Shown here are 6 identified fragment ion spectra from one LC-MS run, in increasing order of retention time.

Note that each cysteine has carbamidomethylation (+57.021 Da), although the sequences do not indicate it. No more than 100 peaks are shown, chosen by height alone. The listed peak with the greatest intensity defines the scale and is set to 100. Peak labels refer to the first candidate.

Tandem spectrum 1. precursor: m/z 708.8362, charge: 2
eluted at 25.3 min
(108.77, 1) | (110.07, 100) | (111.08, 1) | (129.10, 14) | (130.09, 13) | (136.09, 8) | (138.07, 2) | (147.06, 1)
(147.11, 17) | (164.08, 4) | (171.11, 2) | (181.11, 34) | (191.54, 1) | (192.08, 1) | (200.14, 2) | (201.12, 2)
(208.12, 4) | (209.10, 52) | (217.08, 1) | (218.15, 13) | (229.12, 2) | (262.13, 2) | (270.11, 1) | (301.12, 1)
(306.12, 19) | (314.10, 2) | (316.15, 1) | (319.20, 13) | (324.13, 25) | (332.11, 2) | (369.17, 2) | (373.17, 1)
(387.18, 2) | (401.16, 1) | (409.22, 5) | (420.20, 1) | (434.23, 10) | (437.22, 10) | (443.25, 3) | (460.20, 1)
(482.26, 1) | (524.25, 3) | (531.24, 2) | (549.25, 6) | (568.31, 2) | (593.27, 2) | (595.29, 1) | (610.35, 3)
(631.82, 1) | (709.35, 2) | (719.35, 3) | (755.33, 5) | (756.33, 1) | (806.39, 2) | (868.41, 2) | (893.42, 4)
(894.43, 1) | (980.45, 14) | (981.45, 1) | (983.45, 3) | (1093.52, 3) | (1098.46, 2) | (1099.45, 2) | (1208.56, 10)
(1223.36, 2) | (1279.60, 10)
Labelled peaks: 110.07 Imm-H, 209.10 b2, 181.11 a2, 324.13 b3, 306.12 b3-H2O, 147.11 y1, 980.45 y10, 129.10 y1-H2O, 319.20 y3, 130.09 y1-NH3, 218.15 y2, 1208.56 y12, 437.22 b4, 1279.60 y13, 434.23 y4, 549.25 y5, 409.22 a4, 755.33 b8, 893.42 y9, 719.35 y7, 1093.52 y11, 983.45 b10, 524.25 b5, 332.11 DDT internal, 201.12 y2-NH3, 593.27 b6-H2O, 806.39 y8, 314.10 DDT-H2O internal, 531.24 y5-H2O, 1098.46 b11, 868.41 b9, 200.14 y2-H2O, 229.12 DI internal, 387.18 ADIS internal, 171.11 GL internal, 369.17 b8-H2O^2, 401.16 GLDD internal, 217.08 DT internal, 316.15 DIS internal, 756.33 b8 M+1, 981.45 y10 M+1, 111.08 Imm-H M+1, 894.43 y9 M+1
Peptide candidates:
1) HADISSSGLDDTAK, firm, 99%

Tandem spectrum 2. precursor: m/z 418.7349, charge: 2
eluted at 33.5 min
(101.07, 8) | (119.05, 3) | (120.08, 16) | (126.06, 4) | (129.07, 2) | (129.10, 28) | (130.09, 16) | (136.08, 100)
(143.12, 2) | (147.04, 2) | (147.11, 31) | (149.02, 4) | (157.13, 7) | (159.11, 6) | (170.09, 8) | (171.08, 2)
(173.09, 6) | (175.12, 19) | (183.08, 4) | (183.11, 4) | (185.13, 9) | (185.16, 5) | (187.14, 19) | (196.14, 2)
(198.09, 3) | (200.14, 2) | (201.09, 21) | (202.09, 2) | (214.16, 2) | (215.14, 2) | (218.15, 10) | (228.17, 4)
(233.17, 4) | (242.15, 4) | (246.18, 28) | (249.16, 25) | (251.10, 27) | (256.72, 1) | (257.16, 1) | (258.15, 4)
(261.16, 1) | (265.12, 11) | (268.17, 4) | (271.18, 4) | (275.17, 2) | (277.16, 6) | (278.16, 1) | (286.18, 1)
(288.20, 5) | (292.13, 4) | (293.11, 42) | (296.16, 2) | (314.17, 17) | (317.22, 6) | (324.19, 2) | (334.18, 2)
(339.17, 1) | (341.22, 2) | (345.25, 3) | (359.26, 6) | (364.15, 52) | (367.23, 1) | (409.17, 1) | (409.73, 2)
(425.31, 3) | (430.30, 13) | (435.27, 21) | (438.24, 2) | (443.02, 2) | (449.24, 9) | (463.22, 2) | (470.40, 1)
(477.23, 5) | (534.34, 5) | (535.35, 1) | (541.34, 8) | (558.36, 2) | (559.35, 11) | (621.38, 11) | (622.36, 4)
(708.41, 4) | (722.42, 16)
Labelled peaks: 435.27 y3, 175.12 y1, 120.08 Imm-F, 621.38 y5, 101.07 a1, 534.34 y4, 288.20 y2, 271.18 y2-NH3, 708.41 y6, 198.09 b2-H2O, 409.73 parent-H2O^2, 535.35 y4 M+1
Peptide candidates:
1) QSSVFLR, good, 90%
Likely interfering peptide: IYEAIVK (2+, m/z 418.25): 147.11 y1, 246.18 y2, 277.16 b2, 359.26 y3, 430.30 y4, 477.23 b4, 559.35 y5

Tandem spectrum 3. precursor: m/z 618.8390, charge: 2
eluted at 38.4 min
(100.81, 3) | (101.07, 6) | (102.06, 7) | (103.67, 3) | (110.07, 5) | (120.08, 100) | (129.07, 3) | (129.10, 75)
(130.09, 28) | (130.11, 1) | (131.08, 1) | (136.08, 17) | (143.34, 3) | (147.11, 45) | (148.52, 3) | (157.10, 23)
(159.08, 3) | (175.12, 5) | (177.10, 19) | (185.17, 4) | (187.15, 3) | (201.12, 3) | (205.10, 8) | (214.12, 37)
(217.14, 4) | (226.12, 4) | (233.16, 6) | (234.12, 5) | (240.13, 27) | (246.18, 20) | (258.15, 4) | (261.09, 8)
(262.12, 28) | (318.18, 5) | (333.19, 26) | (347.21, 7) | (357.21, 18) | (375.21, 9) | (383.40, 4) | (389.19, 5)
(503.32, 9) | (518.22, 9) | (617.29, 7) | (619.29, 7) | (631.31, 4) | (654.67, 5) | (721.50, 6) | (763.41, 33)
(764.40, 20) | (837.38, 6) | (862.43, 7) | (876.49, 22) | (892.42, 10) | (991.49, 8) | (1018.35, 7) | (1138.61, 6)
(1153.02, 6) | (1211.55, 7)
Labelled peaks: 120.08 Imm-F, 129.10 a2, 147.11 y1, 214.12 b3, 763.41 y6, 262.12 GGF internal, 130.09 y1-NH3, 240.13 EK-H2O internal, 157.10 b2, 876.49 y7, 246.18 y2, 177.10 GF-CO internal, 357.21 y3-H2O, 518.22 MEKE internal, 503.32 y4, 261.09 ME internal, 991.49 b9, 205.10 GF internal, 102.06 Imm-E, 389.19 MEK internal, 318.18 GFL internal, 258.15 EK internal, 130.11 a2 M+1
Peptide candidates:
1) VGGFLMEKEVK, firm, 99%

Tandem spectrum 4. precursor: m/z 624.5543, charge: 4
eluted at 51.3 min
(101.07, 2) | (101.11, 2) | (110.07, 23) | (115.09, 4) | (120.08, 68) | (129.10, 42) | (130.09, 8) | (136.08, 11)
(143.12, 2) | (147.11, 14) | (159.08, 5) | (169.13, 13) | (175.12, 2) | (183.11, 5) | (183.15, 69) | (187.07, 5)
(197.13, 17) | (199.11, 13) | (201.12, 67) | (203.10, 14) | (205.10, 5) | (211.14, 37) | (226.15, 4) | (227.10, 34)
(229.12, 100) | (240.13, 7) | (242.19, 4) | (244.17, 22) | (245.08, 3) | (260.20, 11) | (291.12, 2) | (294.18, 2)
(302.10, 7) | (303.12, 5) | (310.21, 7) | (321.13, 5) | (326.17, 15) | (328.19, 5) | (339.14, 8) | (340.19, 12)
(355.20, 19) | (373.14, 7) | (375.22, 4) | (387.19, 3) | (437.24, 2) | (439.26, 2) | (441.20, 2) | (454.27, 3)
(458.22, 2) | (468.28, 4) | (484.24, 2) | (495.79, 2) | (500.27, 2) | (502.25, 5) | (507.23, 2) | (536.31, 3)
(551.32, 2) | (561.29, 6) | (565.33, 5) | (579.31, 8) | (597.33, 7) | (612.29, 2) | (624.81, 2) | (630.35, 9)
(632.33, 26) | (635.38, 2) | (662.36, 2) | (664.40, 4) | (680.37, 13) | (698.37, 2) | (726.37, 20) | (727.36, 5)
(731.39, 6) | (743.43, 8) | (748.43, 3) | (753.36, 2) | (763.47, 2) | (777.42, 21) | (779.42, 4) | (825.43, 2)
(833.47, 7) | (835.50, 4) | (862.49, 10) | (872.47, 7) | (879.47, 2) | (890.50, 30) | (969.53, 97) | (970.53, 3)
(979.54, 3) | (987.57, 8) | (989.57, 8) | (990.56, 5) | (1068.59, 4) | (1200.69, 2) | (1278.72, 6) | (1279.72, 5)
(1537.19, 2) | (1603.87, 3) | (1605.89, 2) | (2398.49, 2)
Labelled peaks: 120.08 Imm-F, 129.10 y1-H2O, 632.33 y6, 110.07 Imm-H, 147.11 y1, 136.08 Imm-Y, 260.20 y2, 339.14 b3, 130.09 y1-NH3, 561.29 y5, 731.39 y7, 321.13 b3-H2O, 242.19 y2-H2O, 375.22 y3, 507.23 b5, 101.11 Imm-K, 612.29 b11-H2O^2
Peptide candidates:
1) NSHPALKDNYTFDNFVAGEDLK, good, 90%
Likely interfering peptide: VEVPLPEKPVEPIVPEIKEEPK (4+, m/z 624.61): 229.12 b2, 244.17 y2, 328.19 b3, 502.25 y4, 630.35 y5, 635.38 b6, 743.43 y6, 872.47 y7, 969.53 y8, 989.57 b9, 1068.59 y9, 1278.72 y11

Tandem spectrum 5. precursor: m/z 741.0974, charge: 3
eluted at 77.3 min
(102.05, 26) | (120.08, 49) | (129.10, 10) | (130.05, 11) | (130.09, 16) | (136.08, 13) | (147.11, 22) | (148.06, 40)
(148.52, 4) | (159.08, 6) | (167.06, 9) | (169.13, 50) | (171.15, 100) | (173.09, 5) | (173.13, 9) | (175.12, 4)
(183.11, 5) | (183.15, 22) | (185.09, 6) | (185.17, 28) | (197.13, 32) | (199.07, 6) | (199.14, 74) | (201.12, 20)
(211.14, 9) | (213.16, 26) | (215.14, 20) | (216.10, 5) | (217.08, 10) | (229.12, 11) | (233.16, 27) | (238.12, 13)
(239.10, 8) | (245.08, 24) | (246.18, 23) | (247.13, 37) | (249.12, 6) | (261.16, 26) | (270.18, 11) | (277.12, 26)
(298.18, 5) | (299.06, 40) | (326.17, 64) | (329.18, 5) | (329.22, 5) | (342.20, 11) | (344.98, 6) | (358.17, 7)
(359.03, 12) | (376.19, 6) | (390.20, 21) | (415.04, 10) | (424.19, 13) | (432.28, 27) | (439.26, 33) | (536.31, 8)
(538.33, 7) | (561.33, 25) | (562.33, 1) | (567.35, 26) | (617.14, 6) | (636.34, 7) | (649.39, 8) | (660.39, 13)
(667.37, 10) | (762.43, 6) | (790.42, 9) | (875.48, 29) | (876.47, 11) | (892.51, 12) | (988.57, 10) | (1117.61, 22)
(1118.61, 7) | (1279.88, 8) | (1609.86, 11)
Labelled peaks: 171.15 a2, 199.14 b2, 326.17 PVE internal, 439.26 LPVE internal, 875.48 y8, 432.28 y4, 567.35 b6, 102.05 Imm-E, 561.33 y5, 246.18 y2, 147.11 y1, 1117.61 y10, 130.09 y1-NH3, 660.39 y6, 892.51 b9, 342.20 VEI internal, 270.18 b3, 667.37 PVEIVE internal, 129.10 y1-H2O, 988.57 y9, 173.13 y3^2, 649.39 PLPVEI internal, 1118.61 y10 M+1, 538.33 PVEIV internal, 298.18 SPL internal, 329.18 LNT internal, 562.33 y5 M+1
Peptide candidates:
1) VVASPLPVEIVELNTVESVVK, firm, 99%

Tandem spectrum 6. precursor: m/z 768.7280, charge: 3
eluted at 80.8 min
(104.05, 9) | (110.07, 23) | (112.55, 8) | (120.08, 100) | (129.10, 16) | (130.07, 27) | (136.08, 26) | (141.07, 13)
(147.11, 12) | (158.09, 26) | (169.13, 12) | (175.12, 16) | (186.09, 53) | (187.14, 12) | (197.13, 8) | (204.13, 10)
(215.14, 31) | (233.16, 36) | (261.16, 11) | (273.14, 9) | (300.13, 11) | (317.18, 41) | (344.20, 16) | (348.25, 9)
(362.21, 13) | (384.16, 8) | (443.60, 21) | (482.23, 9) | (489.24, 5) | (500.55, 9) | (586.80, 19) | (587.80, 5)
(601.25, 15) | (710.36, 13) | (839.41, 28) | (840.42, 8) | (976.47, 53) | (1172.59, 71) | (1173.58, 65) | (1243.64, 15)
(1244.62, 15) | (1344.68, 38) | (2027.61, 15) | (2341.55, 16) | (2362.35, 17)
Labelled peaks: 120.08 Imm-F, 1172.59 y10, 186.09 b2, 976.47 y8, 1344.68 y12, 233.16 IF-CO internal, 215.14 TI internal, 839.41 y7, 158.09 a2, 110.07 Imm-H, 586.80 y10^2, 344.20 TIF-H2O internal, 175.12 y1, 1243.64 y11, 362.21 TIF internal, 710.36 y6, 187.14 TI-CO internal, 169.13 PV-CO internal, 300.13 b3, 261.16 IF internal, 104.05 Imm-M, 840.42 y7 M+1, 197.13 PV internal
Peptide candidates:
1) NANWTIFITAPVHEFMGTVR, good, 90%

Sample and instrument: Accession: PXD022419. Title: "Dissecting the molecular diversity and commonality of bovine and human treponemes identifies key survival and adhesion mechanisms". Recorded for this sample: material: cell pellet. The protease used was trypsin. Tandem mass spectra were obtained on Q Exactive.